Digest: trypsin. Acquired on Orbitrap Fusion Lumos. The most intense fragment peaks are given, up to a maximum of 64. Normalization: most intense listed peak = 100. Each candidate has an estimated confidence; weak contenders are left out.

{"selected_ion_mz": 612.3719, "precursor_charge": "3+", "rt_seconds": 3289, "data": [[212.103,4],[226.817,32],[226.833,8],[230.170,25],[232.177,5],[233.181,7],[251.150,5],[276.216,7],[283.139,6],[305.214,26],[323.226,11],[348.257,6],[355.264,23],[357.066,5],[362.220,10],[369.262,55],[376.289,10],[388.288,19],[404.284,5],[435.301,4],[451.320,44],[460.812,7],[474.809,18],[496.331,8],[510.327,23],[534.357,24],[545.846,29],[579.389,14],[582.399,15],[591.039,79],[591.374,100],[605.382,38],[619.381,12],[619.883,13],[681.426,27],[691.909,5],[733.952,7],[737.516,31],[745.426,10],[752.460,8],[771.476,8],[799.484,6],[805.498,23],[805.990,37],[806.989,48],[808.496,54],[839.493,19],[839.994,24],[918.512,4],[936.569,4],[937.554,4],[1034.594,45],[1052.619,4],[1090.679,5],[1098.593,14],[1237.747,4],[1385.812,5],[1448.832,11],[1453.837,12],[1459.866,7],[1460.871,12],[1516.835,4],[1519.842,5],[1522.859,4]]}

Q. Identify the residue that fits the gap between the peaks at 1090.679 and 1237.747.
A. Difference 147.068, in line with phenylalanine (F) (residue mass 147.068).

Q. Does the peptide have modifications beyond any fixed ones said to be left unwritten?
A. Yes, as follows: a TMTpro tag on the N-terminus, a TMTpro tag on K1, oxidation on M7 and a TMTpro tag on K8.

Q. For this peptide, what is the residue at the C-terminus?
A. K (lysine).

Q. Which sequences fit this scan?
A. (+304.21)-K(+304.21)PNAAFM(+15.99)K(+304.21)
Conf.: firm, 99%

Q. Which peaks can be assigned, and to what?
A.
m/z 283.139: int(PNA)
m/z 305.214: whole tag
m/z 369.262: b1^2
m/z 451.320: y1
m/z 474.809: b3^2
m/z 510.327: b4^2
m/z 534.357: y2-CH4SO
m/z 545.846: b5^2
m/z 591.039: precursor-CH4SO^3
m/z 591.374: precursor-CH4SO^3 M+1
m/z 619.381: b6^2
m/z 619.883: b6^2 M+1
m/z 681.426: y3-CH4SO
m/z 737.516: b1
m/z 745.426: y3
m/z 752.460: y4-CH4SO
m/z 1034.594: y7-CH4SO
m/z 1090.679: b5
m/z 1098.593: y7
m/z 1237.747: b6

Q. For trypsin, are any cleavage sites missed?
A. Missed sites: 0.

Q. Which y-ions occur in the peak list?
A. y1, y3 and y7.